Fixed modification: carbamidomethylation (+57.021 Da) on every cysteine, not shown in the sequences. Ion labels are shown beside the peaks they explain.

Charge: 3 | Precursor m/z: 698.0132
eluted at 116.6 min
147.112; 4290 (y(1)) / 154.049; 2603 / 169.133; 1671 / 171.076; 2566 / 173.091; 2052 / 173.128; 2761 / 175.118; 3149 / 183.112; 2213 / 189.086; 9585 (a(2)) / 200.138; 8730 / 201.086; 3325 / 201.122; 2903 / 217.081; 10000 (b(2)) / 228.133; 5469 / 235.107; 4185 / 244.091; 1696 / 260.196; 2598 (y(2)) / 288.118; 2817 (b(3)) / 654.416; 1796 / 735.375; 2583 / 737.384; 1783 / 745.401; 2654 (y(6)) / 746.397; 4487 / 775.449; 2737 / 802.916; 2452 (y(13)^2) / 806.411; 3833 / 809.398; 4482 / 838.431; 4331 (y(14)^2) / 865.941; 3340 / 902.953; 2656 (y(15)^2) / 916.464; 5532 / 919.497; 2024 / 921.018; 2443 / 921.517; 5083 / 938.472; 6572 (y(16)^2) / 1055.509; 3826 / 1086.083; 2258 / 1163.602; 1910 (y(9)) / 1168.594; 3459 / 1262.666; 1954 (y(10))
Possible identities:
  SEAEADQVVFDRLQDELK, 0.99
Molecular formula: C89H142N24O34; Calculated mass: 2091.0120 Da; Precursor error: +2.7 ppm; Backbone bonds with an ion: 9 of 17; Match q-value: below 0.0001; Source protein: Plectin (pleca, A0A671YRC3); Precursor neutral mass: 2091.018 Da; Order not fixed by the main ion series: S1-E2, D6-V8, F10-R12, L13-E16

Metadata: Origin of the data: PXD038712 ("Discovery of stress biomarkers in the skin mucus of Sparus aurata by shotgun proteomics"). In terms of species, the sample is from Sparus aurata. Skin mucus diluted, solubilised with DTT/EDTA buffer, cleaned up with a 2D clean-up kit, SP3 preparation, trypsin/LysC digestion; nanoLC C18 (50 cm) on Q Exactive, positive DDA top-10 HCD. Sample conditions: material: skin mucus; treatment: hypoxia. Protease for the digest: trypsin. Acquisition instrument: Q Exactive.